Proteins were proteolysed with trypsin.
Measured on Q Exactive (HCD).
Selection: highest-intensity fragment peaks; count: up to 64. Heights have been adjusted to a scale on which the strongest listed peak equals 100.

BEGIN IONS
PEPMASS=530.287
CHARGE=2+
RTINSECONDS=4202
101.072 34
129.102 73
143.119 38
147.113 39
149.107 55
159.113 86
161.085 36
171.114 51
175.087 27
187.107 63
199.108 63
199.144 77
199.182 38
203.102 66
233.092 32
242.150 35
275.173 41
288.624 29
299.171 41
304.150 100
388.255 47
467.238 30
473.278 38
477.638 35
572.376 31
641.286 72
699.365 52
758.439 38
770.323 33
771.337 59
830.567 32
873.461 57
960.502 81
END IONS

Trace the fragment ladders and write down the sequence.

The precursor ion at m/z 530.287 carries charge 2+, so its neutral mass is 1058.559 Da.

Beginning at water plus a proton (19.018), read the y ions from the C-terminus:
y1 147.113: +128.095 = K
y2 275.173: +128.060 = Q
y3 388.255: +113.082 = L/I
y5 572.376: +184.121 = a mass that would fit A + L/I
y? 758.439: +186.063 = a mass that would fit W, or A + D, or E + G
y? 873.461: +115.022 = D
y? 960.502: +87.041 = S
Last y ion to whole peptide (MH+): 99.06 = V

The steps fix VSD<186.063><184.121>LQK, where a mass stands for residues that they leave open. L stands for leucine or isoleucine, which have the same mass.

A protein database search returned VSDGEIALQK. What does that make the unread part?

Gap 186.063 -> GE (186.064)
Gap 184.121 -> IA (184.121)
The whole peptide comes to 1058.561 Da, against 1058.559 measured.

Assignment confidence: 0.99
Labelled peaks:
  159.113 a2
  960.502 y9
  129.102 y1-18
  187.107 b2
  873.461 y8
  388.255 y3
  275.173 y2
  147.113 y1
  758.439 y7
  101.072 immonium Q
  572.376 y5